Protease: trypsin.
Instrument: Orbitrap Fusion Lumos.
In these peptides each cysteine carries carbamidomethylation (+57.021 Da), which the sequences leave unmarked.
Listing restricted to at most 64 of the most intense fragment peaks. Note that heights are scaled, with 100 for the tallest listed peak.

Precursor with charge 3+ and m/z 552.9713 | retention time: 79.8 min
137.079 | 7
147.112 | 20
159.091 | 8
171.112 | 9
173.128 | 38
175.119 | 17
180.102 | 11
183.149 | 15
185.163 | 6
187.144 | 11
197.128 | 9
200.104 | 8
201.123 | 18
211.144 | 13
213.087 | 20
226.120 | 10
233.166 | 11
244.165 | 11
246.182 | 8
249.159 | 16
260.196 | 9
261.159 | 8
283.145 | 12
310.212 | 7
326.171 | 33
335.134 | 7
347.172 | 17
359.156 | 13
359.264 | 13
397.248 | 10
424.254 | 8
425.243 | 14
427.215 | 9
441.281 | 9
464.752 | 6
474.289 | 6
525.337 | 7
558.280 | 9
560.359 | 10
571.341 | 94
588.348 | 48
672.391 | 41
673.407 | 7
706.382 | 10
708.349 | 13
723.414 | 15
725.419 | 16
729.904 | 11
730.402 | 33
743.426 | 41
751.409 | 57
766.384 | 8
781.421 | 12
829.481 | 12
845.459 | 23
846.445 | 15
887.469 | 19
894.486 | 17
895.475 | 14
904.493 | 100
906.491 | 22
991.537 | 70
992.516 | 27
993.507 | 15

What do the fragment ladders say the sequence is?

The neutral mass is 1655.892 Da for the 3+ precursor at m/z 552.9713.

y series, reading in from the C-terminus, initial value water plus a proton (19.018):
y1 147.112: +128.094 = K
y2 246.182: +99.070 = V
y3 359.264: +113.082 = L/I
y4 474.289: +115.025 = D
y5 571.341: +97.052 = P
y6 672.391: +101.050 = T
y7 743.426: +71.035 = A
y8 906.491: +163.065 = Y
Difference between MH+ and the last y ion: 750.41 = a gap, not read here

The b ions, taken from the N-terminus, build up from a proton (1.007):
b(n) 441.281: +440.274 = a gap, not read here
b(n) 588.348: +147.067 = F
b(n) 751.409: +163.061 = Y

These steps get as far as (440.274 Da)FYYATPDLVK, leaving the gaps open. Leu and Ile weigh the same, so both are written L.

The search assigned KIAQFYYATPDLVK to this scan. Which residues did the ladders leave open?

The gap of 440.274 is KIAQ, calculated 440.275.
The peptide's calculated mass is 1655.892 Da.

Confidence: 0.99
Identified fragments:
- 571.34: y5
- 751.41: b6
- 588.35: b5
- 743.43: y7
- 672.39: y6
- 326.17: int(PDL)
- 906.49: y8
- 147.11: y1
- 347.17: int(AQF)
- 725.42: y7-H2O
- 723.41: a6
- 359.26: y3
- 441.28: b4
- 427.22: int(TPDL)
- 424.25: b4-NH3
- 246.18: y2
- 474.29: y4